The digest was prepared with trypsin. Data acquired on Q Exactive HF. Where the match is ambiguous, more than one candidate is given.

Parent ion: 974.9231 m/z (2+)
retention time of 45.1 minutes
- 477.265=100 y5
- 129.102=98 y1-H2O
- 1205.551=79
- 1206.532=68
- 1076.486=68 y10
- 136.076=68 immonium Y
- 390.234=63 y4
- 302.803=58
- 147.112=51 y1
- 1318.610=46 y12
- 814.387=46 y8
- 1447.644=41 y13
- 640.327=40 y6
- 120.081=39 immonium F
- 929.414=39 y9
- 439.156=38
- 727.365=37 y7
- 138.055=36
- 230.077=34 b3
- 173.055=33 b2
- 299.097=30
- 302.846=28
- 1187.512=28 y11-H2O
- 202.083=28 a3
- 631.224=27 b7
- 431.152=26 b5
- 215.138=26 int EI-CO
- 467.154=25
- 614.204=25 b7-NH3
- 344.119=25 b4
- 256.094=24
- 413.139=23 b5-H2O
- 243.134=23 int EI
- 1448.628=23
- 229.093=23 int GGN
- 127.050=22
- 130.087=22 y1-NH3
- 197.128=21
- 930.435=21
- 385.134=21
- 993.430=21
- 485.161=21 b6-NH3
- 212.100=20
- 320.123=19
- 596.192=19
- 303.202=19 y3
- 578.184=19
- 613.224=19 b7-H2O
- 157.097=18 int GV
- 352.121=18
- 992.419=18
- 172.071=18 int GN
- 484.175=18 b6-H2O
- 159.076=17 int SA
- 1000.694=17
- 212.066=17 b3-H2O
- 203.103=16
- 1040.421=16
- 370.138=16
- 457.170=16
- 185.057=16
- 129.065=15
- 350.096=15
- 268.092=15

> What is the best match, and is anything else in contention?
DGGNSAEIEFDSSYSSGVK (almost certain, 99%)

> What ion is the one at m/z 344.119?
The m/z 344.119 peak is b4, meaning the first 4 residues (DGGN), charge 1+.

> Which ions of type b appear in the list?
b2, b3, b4, b5 and b7.

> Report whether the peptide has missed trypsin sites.
No missed cleavages.